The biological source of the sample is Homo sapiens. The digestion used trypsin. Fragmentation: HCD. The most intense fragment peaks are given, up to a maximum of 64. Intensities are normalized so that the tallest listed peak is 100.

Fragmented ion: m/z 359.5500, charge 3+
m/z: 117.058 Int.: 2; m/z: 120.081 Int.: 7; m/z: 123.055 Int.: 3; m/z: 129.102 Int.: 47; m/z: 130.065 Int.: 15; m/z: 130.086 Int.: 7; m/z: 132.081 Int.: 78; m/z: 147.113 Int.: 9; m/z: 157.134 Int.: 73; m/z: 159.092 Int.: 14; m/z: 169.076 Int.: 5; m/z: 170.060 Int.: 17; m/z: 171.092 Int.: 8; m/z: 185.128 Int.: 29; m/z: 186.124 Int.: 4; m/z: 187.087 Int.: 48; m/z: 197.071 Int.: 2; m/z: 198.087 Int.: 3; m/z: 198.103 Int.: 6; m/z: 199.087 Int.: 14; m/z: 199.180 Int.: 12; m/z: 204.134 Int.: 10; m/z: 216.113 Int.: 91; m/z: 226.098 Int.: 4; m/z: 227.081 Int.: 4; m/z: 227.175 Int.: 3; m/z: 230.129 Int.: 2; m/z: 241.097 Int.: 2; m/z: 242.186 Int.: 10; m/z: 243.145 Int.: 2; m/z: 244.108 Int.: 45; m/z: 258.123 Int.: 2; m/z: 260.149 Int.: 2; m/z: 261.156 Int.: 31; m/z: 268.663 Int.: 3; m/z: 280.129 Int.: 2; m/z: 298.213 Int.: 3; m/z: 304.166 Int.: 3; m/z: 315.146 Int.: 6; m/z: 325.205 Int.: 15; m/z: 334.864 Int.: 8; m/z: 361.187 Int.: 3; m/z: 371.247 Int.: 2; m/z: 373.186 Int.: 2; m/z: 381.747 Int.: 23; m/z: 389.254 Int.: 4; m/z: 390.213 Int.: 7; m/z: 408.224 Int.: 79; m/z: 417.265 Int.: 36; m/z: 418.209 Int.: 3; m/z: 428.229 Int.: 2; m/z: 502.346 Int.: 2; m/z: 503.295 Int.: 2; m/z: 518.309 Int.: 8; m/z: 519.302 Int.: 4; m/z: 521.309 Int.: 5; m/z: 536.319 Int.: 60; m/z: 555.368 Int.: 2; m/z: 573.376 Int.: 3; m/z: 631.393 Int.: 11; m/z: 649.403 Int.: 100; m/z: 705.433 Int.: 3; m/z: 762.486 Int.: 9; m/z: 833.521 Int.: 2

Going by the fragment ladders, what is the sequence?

Charge 3+ and m/z 359.5500 put the neutral mass of the precursor at 1075.628 Da.

y fragments, read from the C-terminus, starting with one water and one proton (19.018):
y1 147.113: +128.095 = K
y2 204.134: +57.021 = G
y3 261.156: +57.022 = G
y4 408.224: +147.068 = F
y5 536.319: +128.095 = K
y6 649.403: +113.084 = L/I
y7 762.486: +113.083 = L/I
y8 833.521: +71.035 = A
From: last y ion; to: whole peptide (MH+); difference: 243.11 = perhaps D + K, or G + W, or R + S (order unknown)

The b series goes from the N-terminus, and its starting value is a proton (1.007):
b2 244.108: +243.101 = perhaps D + Q, or E + N, or G + W (order unknown)
b3 315.146: +71.038 = A
b4 428.229: +113.083 = L/I

Result: [243.101]ALLKFGGK, incomplete where a mass is shown. Read L as L or I.

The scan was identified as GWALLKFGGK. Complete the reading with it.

243.101: GW, 243.101 by calculation
Its calculated mass is 1075.618 Da, and the precursor gives 1075.628.

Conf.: 0.90
Ions assigned: {"imm F": 120.08, "y1-H2O": 129.10, "y1-NH3": 130.09, "y1": 147.11, "internal-AL-CO": 157.13, "imm W": 159.09, "internal-AL": 185.13, "y2-H2O": 186.12, "internal-LL-CO": 199.18, "y2": 204.13, "a2": 216.11, "b2-H2O": 226.10, "internal-LL": 227.18, "internal-WA-CO": 230.13, "internal-LK": 242.19, "y3-H2O": 243.15, "b2": 244.11, "internal-WA": 258.12, "y5-NH3++": 260.15, "y3": 261.16, "y5++": 268.66, "internal-ALL": 298.21, "b3": 315.15, "y6++": 325.21, "y7++": 381.75, "internal-LKF": 389.25, "y4-H2O": 390.21, "y4": 408.22, "y8++": 417.27, "b4": 428.23, "y5": 536.32, "y6": 649.40, "y7": 762.49, "y8": 833.52}